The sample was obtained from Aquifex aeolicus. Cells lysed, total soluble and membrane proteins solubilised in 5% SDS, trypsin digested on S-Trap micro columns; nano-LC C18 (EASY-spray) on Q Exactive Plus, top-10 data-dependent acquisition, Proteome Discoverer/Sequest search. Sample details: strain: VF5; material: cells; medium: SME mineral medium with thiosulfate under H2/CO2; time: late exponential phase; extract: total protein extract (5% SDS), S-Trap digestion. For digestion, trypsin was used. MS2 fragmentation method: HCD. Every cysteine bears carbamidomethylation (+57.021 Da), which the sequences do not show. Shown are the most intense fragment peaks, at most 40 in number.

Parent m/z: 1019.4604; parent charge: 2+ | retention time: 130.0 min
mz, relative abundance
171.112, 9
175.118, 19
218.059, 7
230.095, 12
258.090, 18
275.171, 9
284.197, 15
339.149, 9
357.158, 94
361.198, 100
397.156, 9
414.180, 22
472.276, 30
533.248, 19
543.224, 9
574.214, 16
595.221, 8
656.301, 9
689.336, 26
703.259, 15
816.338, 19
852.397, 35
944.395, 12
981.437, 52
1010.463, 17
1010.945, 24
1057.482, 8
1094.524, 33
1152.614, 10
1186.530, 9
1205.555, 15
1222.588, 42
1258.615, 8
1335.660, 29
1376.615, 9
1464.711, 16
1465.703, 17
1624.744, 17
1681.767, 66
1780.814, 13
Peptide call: CPVGCEIQIEYGVGDWR
Match confidence: 99%
Theoretical neutral mass: 2036.9084 Da | Precursor error: -1.1 ppm | Intensity explained: 87% | Bond coverage: 13 of 16 | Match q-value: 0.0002 | Protein: NADH dehydrogenase I chain G (nuoG, O66748) | Position in protein: 235-251 | Protein's organism: Aquifex aeolicus | Termini: one end was not made by the enzyme
Explained peaks:
  175.12 y1
  361.20 y2
  533.25 y4
  689.34 y6
  852.40 y7
  981.44 y8
  1094.52 y9
  1222.59 y10
  1335.66 y11
  1464.71 y12
  1624.74 y13
  1681.77 y14
  1780.81 y15
  258.09 b2
  357.16 b3
  414.18 b4
  574.21 b5
  703.26 b6
  816.34 b7
  944.40 b8
  1057.48 b9
  1186.53 b10
  1205.56 y10-NH3
  339.15 b3-H2O
  230.10 a2
  1010.46 parent-H2O^2+
  1010.95 parent-NH3^2+
  218.06 internal GC
  543.22 internal PVGCE
  1465.70 y12 M+1